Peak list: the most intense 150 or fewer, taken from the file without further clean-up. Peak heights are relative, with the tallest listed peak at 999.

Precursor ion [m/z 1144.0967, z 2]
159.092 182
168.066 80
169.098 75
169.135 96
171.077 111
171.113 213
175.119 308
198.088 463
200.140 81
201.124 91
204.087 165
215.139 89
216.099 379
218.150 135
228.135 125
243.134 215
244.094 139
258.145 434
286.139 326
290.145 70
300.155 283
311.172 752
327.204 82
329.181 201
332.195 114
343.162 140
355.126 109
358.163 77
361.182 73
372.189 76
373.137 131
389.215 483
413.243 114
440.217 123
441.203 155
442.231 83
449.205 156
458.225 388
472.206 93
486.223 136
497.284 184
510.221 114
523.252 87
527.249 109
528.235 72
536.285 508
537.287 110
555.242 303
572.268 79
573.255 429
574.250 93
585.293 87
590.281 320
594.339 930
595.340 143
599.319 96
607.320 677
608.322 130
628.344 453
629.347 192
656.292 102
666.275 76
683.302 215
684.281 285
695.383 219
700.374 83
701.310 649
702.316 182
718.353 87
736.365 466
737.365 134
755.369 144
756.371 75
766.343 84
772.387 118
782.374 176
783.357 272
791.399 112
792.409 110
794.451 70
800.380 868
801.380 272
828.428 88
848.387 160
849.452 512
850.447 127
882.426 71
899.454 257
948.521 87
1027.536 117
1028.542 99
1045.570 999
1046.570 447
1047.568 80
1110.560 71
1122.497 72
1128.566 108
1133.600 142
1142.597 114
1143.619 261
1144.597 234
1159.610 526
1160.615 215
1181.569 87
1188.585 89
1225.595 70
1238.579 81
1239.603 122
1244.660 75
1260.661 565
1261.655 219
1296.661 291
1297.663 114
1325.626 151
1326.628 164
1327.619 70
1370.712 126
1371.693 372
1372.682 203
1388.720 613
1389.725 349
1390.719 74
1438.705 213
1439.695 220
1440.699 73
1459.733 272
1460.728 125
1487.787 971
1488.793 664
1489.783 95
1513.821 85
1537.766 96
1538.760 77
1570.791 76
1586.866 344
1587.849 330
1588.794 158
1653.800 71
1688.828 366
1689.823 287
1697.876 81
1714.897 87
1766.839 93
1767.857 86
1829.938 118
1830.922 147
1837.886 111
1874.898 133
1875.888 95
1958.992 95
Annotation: 218.150 [y2 +AK]; 332.195 [y3 +N]; 389.215 [y4 +G]; 536.285 [y5 +F]; 607.320 [y6 +A]; 736.365 [y7 +E]; 849.452 [y8 +L]; 948.521 [y9 +V]; 1045.570 [y10 +P]; 1159.610 [y11 +N]; 1260.661 [y12 +T]; 1388.720 [y13 +Q]; 1487.787 [y14 +V]; 1586.866 [y15 +V]; 1714.897 [y16 +Q]; 1829.938 [y17 +D]; 1958.992 [y18 +E]; 216.099 [b2 +(cam)-GT]; 329.181 [b3 +L]; 458.225 [b4 +E]; 573.255 [b5 +D]; 701.310 [b6 +Q]; 800.380 [b7 +V]; 899.454 [b8 +V]; 1128.566 [b10 +QT]; 1438.705 [b13 +NPV]; 200.140 [y2-H2O]; 201.124 [y2-NH3]; 372.189 [y4-NH3]; 718.353 [y7-H2O]; 1370.712 [y13-H2O]; 1371.693 [y13-NH3]; 1697.876 [y16-NH3]; 1027.536 [y19-H2O++]; 198.088 [b2-H2O]; 311.172 [b3-H2O]; 440.217 [b4-H2O]; 555.242 [b5-H2O]; 683.302 [b6-H2O]; 684.281 [b6-NH3]; 782.374 [b7-H2O]; 783.357 [b7-NH3]; 882.426 [b8-NH3]; 1110.560 [b10-H2O]; 772.387 [a7]; 215.139 [int(TL)]; 228.135 [int(QV)]; 243.134 [int(LE)]; 244.094 [int(DQ)]; 327.204 [int(QVV)]; 343.162 [int(DQV)]; 355.126 [int(EDQ-H2O)]; 358.163 [int(LED)]; 373.137 [int(EDQ)]; 413.243 [int(VLEA)]; 442.231 [int(DQVV)]; 472.206 [int(EDQV)]; 486.223 [int(LEDQ)]; 537.287 [y5 M+1]; 608.322 [y6 M+1]; 702.316 [b6 M+1]; 737.365 [y7 M+1]; 801.380 [b7 M+1]; 1046.570 [y10 M+1]; 1047.568 [y10 M+2]; 1160.615 [y11 M+1]; 1261.655 [y12 M+1]; 1389.725 [y13 M+1]; 1390.719 [y13 M+2]; 1488.793 [y14 M+1]
Sequence: (cam)-GTLEDQVVQTNPVLEAFGNAK
Assignment confidence: less likely
Neutral mass: 2286.179 Da

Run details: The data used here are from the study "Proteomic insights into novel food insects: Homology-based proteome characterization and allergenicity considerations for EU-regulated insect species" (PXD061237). Sample conditions: material: dried whole insect powder. The digestion used trypsin. Spectra from Q Exactive HF.